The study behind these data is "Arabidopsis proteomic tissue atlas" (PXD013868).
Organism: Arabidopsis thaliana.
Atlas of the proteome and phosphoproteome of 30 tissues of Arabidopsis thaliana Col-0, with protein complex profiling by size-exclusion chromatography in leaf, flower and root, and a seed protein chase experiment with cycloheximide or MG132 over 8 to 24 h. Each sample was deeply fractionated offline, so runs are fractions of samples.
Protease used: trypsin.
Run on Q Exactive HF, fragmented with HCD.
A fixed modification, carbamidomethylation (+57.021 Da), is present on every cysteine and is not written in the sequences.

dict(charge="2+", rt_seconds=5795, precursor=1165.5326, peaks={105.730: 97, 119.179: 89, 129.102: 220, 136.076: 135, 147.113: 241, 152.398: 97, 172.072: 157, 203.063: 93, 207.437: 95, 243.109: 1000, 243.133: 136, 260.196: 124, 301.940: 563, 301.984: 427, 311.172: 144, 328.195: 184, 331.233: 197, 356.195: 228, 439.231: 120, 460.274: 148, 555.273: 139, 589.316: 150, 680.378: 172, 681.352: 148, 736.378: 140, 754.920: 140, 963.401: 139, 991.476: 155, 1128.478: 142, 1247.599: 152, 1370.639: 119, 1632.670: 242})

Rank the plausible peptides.
GNAIQTIDM(ox)NQDNYFEEALK (0.99)

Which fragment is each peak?
129.102 y1-H2O, 136.076 immonium Y, 147.113 y1, 172.072 b2, 243.109 b3, 260.196 y2, 328.195 a4, 331.233 y3, 356.195 b4, 460.274 y4, 589.316 y5, 680.378 b7-H2O, 681.352 b7-NH3, 736.378 y6, 1370.639 y11, 1632.670 y13

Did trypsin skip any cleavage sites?
No site was missed.

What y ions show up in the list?
y1, y2, y3, y4, y5, y6, y11 and y13.